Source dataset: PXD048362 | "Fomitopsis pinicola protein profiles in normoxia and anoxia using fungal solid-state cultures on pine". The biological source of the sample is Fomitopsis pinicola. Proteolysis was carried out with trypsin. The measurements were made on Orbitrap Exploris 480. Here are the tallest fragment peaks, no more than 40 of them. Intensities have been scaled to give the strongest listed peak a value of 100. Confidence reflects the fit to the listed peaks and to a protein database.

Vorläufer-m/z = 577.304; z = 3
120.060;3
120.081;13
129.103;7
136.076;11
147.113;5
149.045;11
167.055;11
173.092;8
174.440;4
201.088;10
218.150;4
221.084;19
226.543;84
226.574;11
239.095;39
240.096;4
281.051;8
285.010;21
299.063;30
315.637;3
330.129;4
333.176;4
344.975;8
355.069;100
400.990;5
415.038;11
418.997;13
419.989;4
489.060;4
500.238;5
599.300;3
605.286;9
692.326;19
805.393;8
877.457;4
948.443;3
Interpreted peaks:
y7 692.33
b2 201.09
y6 605.29
y8 805.39
a2 173.09
y1-H2O 129.10
b5 500.24
y1 147.11
b3 330.13
y3 333.18
y2 218.15
b6 599.30
Call: AEEVAVLAAALSGSQDAK
Assignment confidence: 99%
Lower-ranked matches: none found
PTMs: none
Protein match: 5-methyltetrahydropteroyltriglutamate--homocysteine S-methyltransferase (FOMPIDRAFT_1022298, S8EFF6)